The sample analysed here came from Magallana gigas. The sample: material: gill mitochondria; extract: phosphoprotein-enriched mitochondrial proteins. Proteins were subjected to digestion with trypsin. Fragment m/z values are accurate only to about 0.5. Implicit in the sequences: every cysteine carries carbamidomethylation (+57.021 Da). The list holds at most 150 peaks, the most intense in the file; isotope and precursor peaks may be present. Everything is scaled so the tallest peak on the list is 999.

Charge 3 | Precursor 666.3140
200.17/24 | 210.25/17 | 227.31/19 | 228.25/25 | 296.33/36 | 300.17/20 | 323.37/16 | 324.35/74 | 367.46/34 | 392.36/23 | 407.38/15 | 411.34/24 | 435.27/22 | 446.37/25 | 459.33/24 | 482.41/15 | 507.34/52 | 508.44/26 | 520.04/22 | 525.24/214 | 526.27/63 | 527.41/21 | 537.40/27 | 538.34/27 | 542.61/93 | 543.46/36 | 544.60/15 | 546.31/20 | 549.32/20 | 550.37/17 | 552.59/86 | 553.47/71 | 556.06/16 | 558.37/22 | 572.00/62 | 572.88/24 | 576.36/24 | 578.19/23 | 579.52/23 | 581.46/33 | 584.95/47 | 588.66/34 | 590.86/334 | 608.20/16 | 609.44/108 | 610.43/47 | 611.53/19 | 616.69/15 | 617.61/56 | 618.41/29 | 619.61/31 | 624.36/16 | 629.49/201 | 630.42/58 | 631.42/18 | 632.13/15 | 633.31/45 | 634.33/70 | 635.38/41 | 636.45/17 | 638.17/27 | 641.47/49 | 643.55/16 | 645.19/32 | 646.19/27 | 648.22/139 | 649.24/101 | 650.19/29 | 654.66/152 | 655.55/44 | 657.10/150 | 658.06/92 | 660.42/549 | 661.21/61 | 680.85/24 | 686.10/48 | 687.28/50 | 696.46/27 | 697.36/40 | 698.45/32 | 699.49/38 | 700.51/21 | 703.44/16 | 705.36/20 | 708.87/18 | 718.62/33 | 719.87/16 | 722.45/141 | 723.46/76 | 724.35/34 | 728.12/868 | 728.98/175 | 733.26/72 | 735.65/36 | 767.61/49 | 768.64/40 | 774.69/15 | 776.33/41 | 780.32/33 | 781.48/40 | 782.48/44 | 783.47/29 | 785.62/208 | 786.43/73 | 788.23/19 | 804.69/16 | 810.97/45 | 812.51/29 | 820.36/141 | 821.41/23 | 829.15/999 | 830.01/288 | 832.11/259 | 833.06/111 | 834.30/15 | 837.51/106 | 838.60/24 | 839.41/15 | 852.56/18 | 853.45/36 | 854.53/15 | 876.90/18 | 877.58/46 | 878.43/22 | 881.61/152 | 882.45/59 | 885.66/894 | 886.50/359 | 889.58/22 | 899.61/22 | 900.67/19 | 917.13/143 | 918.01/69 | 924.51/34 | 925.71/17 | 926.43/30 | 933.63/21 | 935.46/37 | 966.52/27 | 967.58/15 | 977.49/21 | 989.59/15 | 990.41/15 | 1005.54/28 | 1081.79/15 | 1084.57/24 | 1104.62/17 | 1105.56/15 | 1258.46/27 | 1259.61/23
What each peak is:
mz,ion
228.25,b2
446.37,y4
525.24,b5-H2O
590.86,y15^3
609.44,y5
610.43,y5 isotope
629.49,b11-H2O^2
660.42,prec-H2O^3
722.45,y6
723.46,y6 isotope
728.12,y12^2
785.62,y13^2
829.15,y14^2
832.11,b14-H2O^2
837.51,y7
838.60,y7 isotope
881.61,b15-H2O^2
885.66,y15^2
917.13,b16-H2O^2
966.52,y8
967.58,y8 isotope
Interpretation: QVISDGCRDEDLYEVAK
Reliability: 0.99
Modifications: only the fixed ones
Molecular formula: C83H133N23O32S
Calculated mass: 1995.9208 Da
Mass error: -0.3 ppm
Explained intensity: 50%
Bond coverage: 9 of 16
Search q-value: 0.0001